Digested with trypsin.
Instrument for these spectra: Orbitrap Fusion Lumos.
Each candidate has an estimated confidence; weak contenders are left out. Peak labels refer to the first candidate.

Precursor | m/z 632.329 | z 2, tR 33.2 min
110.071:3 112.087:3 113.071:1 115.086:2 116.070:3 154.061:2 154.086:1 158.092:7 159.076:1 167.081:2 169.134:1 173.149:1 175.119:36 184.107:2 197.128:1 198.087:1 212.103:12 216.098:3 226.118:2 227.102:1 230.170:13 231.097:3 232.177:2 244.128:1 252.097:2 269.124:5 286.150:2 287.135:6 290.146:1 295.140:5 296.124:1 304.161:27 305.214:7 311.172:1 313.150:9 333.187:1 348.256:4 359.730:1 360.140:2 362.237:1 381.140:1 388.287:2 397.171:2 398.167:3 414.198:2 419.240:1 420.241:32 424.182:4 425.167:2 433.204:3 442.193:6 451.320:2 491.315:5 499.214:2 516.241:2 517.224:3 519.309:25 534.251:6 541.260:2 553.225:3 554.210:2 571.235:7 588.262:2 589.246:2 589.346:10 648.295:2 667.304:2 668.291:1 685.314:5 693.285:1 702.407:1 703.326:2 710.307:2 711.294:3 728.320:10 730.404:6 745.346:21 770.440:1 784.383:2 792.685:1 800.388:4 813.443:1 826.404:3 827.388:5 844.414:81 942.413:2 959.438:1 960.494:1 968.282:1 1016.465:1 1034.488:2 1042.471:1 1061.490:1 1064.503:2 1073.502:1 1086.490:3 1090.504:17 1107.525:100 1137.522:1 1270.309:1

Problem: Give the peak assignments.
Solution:
175.119: y1 +R
304.161: y2 +E
433.204: y3 +E
534.251: y4 +T
648.295: y5 +N
745.346: y6 +P
844.414: y7 +V
420.241: b1 +(+304.21)-D
519.309: b2 +V
730.404: b4 +PN
960.494: b6 +TE
158.092: y1-17
286.150: y2-18
287.135: y2-17
516.241: y4-18
517.224: y4-17
728.320: y6-17
826.404: y7-18
827.388: y7-17
414.198: y7-17^2
813.443: b5-18
491.315: a2
702.407: a4
169.134: internal-VP-28
184.107: internal-PN-28
197.128: internal-VP
198.087: internal-NT-18
212.103: internal-PN
216.098: internal-NT
231.097: internal-TE
295.140: internal-PNT-18
311.172: internal-VPN
313.150: internal-PNT
360.140: internal-TEE
442.193: internal-PNTE
571.235: internal-PNTEE
112.087: Imm-R-17
305.214: intact tag

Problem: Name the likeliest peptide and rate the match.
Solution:
1. (+304.21)-DVPNTEER: 99%